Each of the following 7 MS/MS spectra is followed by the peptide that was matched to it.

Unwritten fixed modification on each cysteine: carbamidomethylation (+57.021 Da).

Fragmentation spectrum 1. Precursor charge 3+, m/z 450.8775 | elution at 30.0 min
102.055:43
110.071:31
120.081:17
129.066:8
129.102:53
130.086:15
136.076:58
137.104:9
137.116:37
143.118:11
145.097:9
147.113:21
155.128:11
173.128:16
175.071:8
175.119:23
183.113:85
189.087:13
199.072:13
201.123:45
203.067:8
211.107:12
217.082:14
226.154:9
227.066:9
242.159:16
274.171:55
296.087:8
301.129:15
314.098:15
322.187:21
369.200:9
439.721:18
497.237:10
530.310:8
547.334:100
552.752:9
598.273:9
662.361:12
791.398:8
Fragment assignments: 175.119 = y1; 322.187 = y2; 547.334 = y4; 274.171 = y4 2+; 662.361 = y5; 791.398 = y6; 439.721 = y7 2+; 497.237 = y8 2+; 530.310 = y4-NH3; 552.752 = y9-H2O 2+; 211.107 = b2-H2O; 102.055 = a1; 201.123 = a2; 175.071 = internal-N[+0.9840]S-CO; 189.087 = internal-SE-CO; 199.072 = internal-SE-H2O; 203.067 = internal-N[+0.9840]S; 217.082 = internal-SE; 226.154 = internal-PK; 120.081 = Imm-F
Candidates:
#1 EVEN[+0.9840]SEDPKFR | firm, 99%
Elemental formula: C57H87N15O23
Cleavages seen: 7 of 10
From protein: Vinculin (VCL, P18206)
Location: 770-780
Species: Homo sapiens
Precursor neutral mass: 1349.611 Da
Residues the ladder does not order: E1-E3, P8-K9

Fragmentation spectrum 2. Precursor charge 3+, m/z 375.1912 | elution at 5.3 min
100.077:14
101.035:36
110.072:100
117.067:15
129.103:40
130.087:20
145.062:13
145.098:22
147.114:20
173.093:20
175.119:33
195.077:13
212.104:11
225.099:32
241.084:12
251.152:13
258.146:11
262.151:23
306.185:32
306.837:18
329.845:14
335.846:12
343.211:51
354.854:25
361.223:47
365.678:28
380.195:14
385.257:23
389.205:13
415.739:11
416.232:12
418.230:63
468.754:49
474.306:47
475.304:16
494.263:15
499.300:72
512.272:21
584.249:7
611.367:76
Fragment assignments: 175.119 = y1; 262.151 = y2; 361.223 = y3; 474.306 = y4; 611.367 = y5; 306.185 = y5 2+; 418.230 = y7 2+; 468.754 = y8 2+; 512.272 = y9 2+; 101.035 = b1; 343.211 = y3-H2O; 225.099 = internal-SH; 251.152 = internal-HL; 110.072 = Imm-H
Candidates:
#1 [+43.0058]-GSTSHHLVSR | firm, 99%
Elemental formula: C45H74N18O16
Cleavages seen: 8 of 9
From protein: Apolipoprotein B-100 (APOB, P04114)
Location: 1948-1957
Species: Homo sapiens
Precursor neutral mass: 1122.552 Da
Residues the ladder does not order: S4-H5

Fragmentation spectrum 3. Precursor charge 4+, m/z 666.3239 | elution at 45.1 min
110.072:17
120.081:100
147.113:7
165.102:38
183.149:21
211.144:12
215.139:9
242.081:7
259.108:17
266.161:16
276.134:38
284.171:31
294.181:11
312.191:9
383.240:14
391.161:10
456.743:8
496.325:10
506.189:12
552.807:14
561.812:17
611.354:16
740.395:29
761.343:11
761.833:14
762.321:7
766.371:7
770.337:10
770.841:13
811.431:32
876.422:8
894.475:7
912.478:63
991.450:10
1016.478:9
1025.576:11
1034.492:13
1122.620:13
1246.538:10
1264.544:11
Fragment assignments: 147.113 = y1; 284.171 = y2; 383.240 = y3; 496.325 = y4; 611.354 = y5; 740.395 = y6; 811.431 = y7; 912.478 = y8; 456.743 = y8 2+; 1122.620 = y10; 561.812 = y10 2+; 276.134 = b2; 391.161 = b3; 506.189 = b4; 770.337 = b14 2+; 266.161 = y2-H2O; 894.475 = y8-H2O; 552.807 = y10-H2O 2+; 259.108 = b2-NH3; 761.833 = b14-NH3 2+; 183.149 = internal-PL-CO; 211.144 = internal-PL; 215.139 = internal-LT; 294.181 = internal-TPL-H2O; 312.191 = internal-TPL; 110.072 = Imm-H; 120.081 = Imm-F; 770.841 = b14 2+ iso1
Candidates:
#1 FQDDPDGLHQLDGTPLTAEDIVHK at M+1 | good, 90%
Elemental formula: C116H177N31O41
Cleavages seen: 12 of 23
From protein: Secretogranin-3 (SCG3, Q8WXD2)
Location: 131-154
Species: Homo sapiens
Precursor neutral mass: 2661.266 Da (M+1 peak)
Residues the ladder does not order: F1-Q2, P5-T14, P15-L16

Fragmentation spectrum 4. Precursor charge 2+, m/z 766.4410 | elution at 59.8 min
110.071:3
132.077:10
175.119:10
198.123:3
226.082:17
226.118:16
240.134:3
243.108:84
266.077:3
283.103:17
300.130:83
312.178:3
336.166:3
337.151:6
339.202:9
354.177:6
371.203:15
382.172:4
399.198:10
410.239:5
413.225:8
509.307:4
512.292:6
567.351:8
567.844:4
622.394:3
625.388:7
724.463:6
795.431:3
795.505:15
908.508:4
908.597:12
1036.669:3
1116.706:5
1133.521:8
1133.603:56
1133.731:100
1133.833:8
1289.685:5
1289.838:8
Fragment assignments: 175.119 = y1; 312.178 = y2; 413.225 = y3; 512.292 = y4; 243.108 = b2; 300.130 = b3; 399.198 = b4; 226.082 = b2-NH3; 283.103 = b3-NH3; 382.172 = b4-NH3; 371.203 = a4; 198.123 = internal-PQ-CO; 226.118 = internal-PQ; 339.202 = internal-PQI; 410.239 = internal-PQIA; 509.307 = internal-PQIAV; 622.394 = internal-PQIAVL; 110.071 = Imm-H
Candidates:
#1 NQGVPQIAVLVTHR | good, 90%
Elemental formula: C67H114N22O19
Cleavages seen: 7 of 13
Precursor neutral mass: 1530.867 Da
Residues the ladder does not order: N1-Q2, P5-L10

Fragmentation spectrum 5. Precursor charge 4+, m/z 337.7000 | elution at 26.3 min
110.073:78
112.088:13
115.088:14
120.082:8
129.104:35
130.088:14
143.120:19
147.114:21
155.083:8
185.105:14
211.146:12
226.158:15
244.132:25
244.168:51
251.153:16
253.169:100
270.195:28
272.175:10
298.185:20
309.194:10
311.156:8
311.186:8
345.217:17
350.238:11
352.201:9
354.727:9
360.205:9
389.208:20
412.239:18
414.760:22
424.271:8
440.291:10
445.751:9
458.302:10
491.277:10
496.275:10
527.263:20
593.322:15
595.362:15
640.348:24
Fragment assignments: 147.114 = y1; 244.168 = y2; 345.217 = y3; 458.302 = y4; 595.362 = y5; 298.185 = y5 2+; 354.727 = y6 2+; 491.277 = y9 2+; 360.205 = y10 3+; 412.239 = y11 3+; 270.195 = b2; 424.271 = b4; 640.348 = b6; 445.751 = b8 2+; 129.104 = y1-H2O; 130.088 = y1-NH3; 226.158 = y2-H2O; 440.291 = y4-H2O; 253.169 = b2-NH3; 155.083 = internal-PG; 251.153 = internal-LH; 311.186 = internal-RPG; 352.201 = internal-HLT; 110.073 = Imm-H; 112.088 = Imm-R-NH3
Candidates:
#1 LRPGSELHLTPK | firm, 99%
Elemental formula: C60H102N18O17
Cleavages seen: 10 of 11
From protein: Ectopic P granules protein 5 homolog (EPG5, Q9HCE0)
Location: 2505-2516
Species: Homo sapiens
Precursor neutral mass: 1346.771 Da
Residues the ladder does not order: S5-E6

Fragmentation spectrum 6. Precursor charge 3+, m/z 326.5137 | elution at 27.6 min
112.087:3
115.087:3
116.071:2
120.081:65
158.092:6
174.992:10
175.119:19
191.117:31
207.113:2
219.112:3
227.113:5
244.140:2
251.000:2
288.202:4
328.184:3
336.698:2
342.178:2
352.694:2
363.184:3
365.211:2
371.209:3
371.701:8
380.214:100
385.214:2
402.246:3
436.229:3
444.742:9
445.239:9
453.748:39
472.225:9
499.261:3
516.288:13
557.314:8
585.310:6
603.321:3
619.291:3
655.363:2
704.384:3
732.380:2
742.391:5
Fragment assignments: 175.119 = y1; 288.202 = y2; 402.246 = y3; 516.288 = y4; 336.698 = y5 2+; 380.214 = y6 2+; 453.748 = y7 2+; 219.112 = b2; 158.092 = y1-NH3; 499.261 = y4-NH3; 655.363 = y5-NH3; 328.184 = y5-NH3 2+; 742.391 = y6-NH3; 371.209 = y6-H2O 2+; 371.701 = y6-NH3 2+; 444.742 = y7-H2O 2+; 445.239 = y7-NH3 2+; 191.117 = a2; 244.140 = internal-SR; 342.178 = internal-NNL; 472.225 = internal-SRNN; 112.087 = Imm-R-NH3; 120.081 = Imm-F
Candidates:
#1 AFSRNNLR | firm, 99%
Elemental formula: C41H68N16O12
Cleavages seen: 7 of 7
From protein: Dual specificity protein phosphatase 19 (DUSP19, Q8WTR2)
Location: 10-17
Species: Homo sapiens
Precursor neutral mass: 976.519 Da
Residues the ladder does not order: none

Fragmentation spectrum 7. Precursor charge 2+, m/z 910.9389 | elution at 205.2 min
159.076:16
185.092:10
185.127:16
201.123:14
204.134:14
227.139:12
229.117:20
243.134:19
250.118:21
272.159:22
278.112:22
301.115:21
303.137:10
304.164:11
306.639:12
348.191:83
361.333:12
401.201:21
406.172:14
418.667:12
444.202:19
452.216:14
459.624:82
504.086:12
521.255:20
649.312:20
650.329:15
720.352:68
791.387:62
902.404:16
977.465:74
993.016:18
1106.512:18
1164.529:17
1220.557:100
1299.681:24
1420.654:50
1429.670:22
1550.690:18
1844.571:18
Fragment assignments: 204.134 = y2; 521.255 = y5; 649.312 = y6; 720.352 = y7; 791.387 = y8; 977.465 = y9; 1106.512 = y10; 1220.557 = y11; 1420.654 = y13; 159.076 = b2; 272.159 = b3; 401.201 = b4; 185.127 = internal-AL; 201.123 = internal-SI; 243.134 = internal-LQ[+0.9840]
Candidates:
#1 SALQ[+0.9840]SINEWAAQTTDGK | firm, 98%
Elemental formula: C77H121N21O30
Cleavages seen: 11 of 16
From protein: Serpin H1 (SERPINH1, P50454)
Location: 168-184
Species: Homo sapiens
Precursor neutral mass: 1819.863 Da
Residues the ladder does not order: S1-A2, S5-I6, T13-D15, G16-K17

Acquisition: Origin (species): Homo sapiens. Cleaved with trypsin. Fragmentation method: HCD.